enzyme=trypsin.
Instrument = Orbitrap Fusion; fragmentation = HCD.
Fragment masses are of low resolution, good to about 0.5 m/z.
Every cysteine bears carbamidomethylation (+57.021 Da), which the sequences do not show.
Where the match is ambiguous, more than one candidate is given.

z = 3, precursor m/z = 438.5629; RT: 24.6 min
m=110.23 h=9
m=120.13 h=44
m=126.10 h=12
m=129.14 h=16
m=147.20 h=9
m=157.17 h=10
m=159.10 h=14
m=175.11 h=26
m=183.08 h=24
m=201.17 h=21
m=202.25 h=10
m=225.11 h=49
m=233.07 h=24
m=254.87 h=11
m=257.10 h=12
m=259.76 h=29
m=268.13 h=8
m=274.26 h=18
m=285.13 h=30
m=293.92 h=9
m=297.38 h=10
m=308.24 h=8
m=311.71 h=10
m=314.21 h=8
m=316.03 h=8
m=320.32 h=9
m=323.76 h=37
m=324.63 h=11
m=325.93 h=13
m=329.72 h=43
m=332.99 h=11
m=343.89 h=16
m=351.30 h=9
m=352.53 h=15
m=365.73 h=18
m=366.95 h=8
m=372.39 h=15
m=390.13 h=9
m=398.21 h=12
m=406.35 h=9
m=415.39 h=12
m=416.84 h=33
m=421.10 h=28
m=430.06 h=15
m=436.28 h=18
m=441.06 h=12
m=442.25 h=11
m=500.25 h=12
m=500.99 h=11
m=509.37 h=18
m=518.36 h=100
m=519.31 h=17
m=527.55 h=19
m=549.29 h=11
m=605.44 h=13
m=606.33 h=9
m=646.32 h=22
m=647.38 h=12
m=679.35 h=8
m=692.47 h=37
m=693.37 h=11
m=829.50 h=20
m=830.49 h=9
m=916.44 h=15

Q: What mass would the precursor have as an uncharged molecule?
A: Mass (neutral) 1312.667 Da, computed as (m/z − 1.00728) × 3.

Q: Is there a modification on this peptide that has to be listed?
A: No, nothing to report.

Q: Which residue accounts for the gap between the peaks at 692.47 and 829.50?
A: A residue mass of 137.06, that of histidine (H), matches the observed gap of 137.03.

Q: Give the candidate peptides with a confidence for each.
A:
  LFHSHSSPFVR, probability 0.99

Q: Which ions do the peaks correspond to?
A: imm(H) = 110.23, imm(F) = 120.13, y1-H2O = 157.17, y1 = 175.11, y4++ = 259.76, y2 = 274.26, b5++ = 311.71, b3 = 398.21, y7++ = 415.39, y4 = 518.36, y4 isotope = 519.31, y9++ = 527.55, y5 = 605.44, y6 = 692.47, y6 isotope = 693.37, y7 = 829.50, y7 isotope = 830.49, y8 = 916.44

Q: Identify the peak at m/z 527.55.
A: It is y9++ at m/z 527.55: the last 9 residues (HSHSSPFVR), charge 2+.

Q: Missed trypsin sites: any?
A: The peptide contains none.